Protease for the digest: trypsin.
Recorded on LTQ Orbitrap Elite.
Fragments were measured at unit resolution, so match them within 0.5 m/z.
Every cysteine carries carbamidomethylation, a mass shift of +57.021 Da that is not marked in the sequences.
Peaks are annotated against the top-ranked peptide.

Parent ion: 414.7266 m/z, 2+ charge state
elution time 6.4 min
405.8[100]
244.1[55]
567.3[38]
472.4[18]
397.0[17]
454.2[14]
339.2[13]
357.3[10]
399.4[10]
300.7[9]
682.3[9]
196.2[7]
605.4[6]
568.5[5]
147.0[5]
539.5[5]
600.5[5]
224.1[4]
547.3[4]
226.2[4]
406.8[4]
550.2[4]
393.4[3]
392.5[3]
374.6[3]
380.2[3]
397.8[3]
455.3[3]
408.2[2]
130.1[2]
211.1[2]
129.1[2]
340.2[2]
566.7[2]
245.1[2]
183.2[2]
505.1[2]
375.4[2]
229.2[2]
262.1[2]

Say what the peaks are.
147.0: y1 +K
244.1: y2 +P
472.4: y4 +DI
600.5: y5 +Q
300.7: y5 2+
229.2: b2 +EV
682.3: b6
130.1: y1-NH3
226.2: y2-H2O
211.1: b2-H2O
454.2: b4-H2O
567.3: b5-H2O
339.2: b3-H2O or y3-H2O
357.3: b3 or y3
405.8: p-H2O 2+
568.5: b5-H2O isotope

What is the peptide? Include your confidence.
EVQDIPK
Chance of being right: 99%
Next best: none close

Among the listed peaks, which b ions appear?
b2 and b6.

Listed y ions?
y1, y2, y4 and y5.